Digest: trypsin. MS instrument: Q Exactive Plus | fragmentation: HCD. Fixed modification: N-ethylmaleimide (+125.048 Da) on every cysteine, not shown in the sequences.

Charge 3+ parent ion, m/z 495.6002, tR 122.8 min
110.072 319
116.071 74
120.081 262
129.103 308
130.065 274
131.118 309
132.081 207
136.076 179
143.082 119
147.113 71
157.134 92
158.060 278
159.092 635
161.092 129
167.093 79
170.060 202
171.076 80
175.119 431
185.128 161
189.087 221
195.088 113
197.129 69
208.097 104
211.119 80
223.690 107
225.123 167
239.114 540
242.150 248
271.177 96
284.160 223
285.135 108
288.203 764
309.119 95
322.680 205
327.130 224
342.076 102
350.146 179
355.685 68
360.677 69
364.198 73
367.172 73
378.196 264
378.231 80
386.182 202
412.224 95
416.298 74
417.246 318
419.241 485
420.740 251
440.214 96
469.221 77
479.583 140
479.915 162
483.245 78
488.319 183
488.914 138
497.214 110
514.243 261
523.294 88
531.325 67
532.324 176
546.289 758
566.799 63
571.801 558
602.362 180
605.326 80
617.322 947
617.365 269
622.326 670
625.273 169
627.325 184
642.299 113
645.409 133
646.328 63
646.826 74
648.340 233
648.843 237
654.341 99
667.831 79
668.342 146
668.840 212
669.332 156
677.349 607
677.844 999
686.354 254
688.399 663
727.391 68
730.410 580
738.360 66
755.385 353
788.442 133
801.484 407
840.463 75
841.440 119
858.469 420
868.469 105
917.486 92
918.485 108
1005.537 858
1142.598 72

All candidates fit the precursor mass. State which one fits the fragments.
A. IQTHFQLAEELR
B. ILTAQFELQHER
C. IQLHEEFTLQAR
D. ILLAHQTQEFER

IQTHFQLAEELR, labeled A. b and y ions that find a matching peak: 17 for A, 2 for B, 4 for C and 3 for D.

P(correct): 99%
Labelled peaks: y1 (175.119) | y2 (288.203) | y3 (417.246) | y4 (546.289) | y5 (617.322) | y6 (730.410) | y7 (858.469) | y8 (1005.537) | y9 (1142.598) | y9(2+) (571.801) | y10(2+) (622.326) | y11(2+) (686.354) | b2 (242.150) | b5 (627.325) | b6 (755.385) | b6(2+) (378.196) | b7 (868.469) | y2-17 (271.177) | y7-18 (840.463) | y7-17 (841.440) | y11-18(2+) (677.349) | y11-17(2+) (677.844) | b2-17 (225.123) | b6-17 (738.360) | a6 (727.391) | int LA-28 (157.134) | int LA (185.128) | int TH-28 (211.119) | int TH (239.114) | int HF (285.135) | int QTH (367.172) | int THF (386.182) | int QTHF (514.243) | imm. H (110.072) | imm. F (120.081)